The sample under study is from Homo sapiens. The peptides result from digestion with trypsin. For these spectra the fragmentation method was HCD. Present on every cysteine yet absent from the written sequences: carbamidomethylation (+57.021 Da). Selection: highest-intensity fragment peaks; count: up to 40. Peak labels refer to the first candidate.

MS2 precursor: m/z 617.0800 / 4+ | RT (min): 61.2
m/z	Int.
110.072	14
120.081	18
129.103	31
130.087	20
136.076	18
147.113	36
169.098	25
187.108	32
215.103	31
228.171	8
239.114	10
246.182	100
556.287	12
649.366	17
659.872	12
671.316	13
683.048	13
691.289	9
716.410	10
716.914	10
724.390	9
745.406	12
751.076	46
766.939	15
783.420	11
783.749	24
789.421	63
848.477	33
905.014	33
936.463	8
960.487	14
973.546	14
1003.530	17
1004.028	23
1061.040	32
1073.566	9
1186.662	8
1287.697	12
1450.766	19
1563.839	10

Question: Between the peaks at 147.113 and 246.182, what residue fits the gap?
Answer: For a gap of 99.069, the match is valine (V), with residue mass 99.068.

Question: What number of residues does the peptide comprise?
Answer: The peptide is 21 residues long.

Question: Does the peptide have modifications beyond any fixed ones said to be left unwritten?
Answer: No reportable modification.

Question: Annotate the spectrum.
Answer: 147.11 y1 +K, 246.18 y2 +V, 724.39 y6, 936.46 y8 +PD, 659.87 y11++ +ILR, 716.41 y12++ +L, 766.94 y13++ +T, 848.48 y14++ +Y, 905.01 y15++ +L, 973.55 y16++ +H, 649.37 y16+++, 683.05 y17+++ +T, 751.08 y19+++ +GF, 789.42 y20+++ +D, 215.10 b2 +VD, 129.10 y1-H2O, 130.09 y1-NH3, 228.17 y2-H2O, 187.11 a2, 239.11 int TH, 110.07 H immonium, 120.08 F immonium, 136.08 Y immonium, 716.91 y12++ isotope

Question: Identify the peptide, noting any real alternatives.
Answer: VDGFTHLYTLILRPDLSYDVK
Estimated probability: 90%